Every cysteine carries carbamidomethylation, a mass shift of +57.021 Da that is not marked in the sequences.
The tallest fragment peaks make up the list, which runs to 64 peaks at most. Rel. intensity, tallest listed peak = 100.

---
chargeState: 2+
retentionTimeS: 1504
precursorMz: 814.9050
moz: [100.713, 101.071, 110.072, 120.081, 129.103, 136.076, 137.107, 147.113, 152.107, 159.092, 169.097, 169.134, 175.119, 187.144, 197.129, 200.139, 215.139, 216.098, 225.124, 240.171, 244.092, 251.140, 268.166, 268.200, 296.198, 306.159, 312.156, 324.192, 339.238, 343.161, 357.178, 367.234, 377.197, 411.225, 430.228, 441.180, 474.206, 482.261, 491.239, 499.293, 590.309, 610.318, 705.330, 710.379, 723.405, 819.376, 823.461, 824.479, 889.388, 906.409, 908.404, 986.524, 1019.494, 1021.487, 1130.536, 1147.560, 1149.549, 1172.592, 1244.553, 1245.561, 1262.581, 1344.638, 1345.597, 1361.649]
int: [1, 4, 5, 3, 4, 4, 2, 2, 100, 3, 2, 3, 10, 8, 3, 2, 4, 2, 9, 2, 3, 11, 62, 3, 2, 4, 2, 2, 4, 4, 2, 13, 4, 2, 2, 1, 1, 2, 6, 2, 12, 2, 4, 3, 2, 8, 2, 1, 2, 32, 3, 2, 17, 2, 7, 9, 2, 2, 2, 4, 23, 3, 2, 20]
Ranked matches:
#1 AK(cr)VDQLSNDVNAMR, probability 90%
Mods: crotonylation on K2
Elemental formula: C67H113N21O24S
Calculated mass: 1627.7988 Da
Backbone bonds with an ion: 12 of 13
Protein match: Major outer membrane lipoprotein Lpp (lpp, P69778)
Protein positions: 39-52
Observed mass: 1627.795 Da
Cleavage: one end was not made by the enzyme
Fragment assignments:
ion	m/z
Imm-Q	101.07
y(1)	175.12
int DQ-28	216.10
a(2)	240.17
int DQ	244.09
b(2)-17	251.14
b(2)	268.17
int K(cr)V-28	268.20
int K(cr)V	296.20
y(2)	306.16
a(3)	339.24
int VDQ	343.16
int DQL	357.18
b(3)	367.23
y(3)	377.20
int K(cr)VD	411.23
b(4)	482.26
y(4)	491.24
y(5)	590.31
b(5)	610.32
y(6)	705.33
b(6)	723.41
y(7)	819.38
y(8)-17	889.39
y(8)	906.41
y(9)	1019.49
b(9)-18	1021.49
y(10)-17	1130.54
y(10)	1147.56
y(11)-17	1245.56
y(11)	1262.58
y(12)	1361.65

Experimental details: The specimen is from Escherichia coli. The study asks whether lysine crotonylation occurs in Escherichia coli and how the crotonyltransferase YjgM affects polymyxin resistance through crotonylation of PmrA. Crotonylated peptides were enriched from whole-cell protein digests and analysed by LC-MS/MS. Only one wild-type run is deposited here. The sample: material: whole-cell protein; genotype: wild type; extract: crotonyl-lysine peptide enrichment. Cleaved with trypsin. Which instrument and fragmentation? Q Exactive and HCD.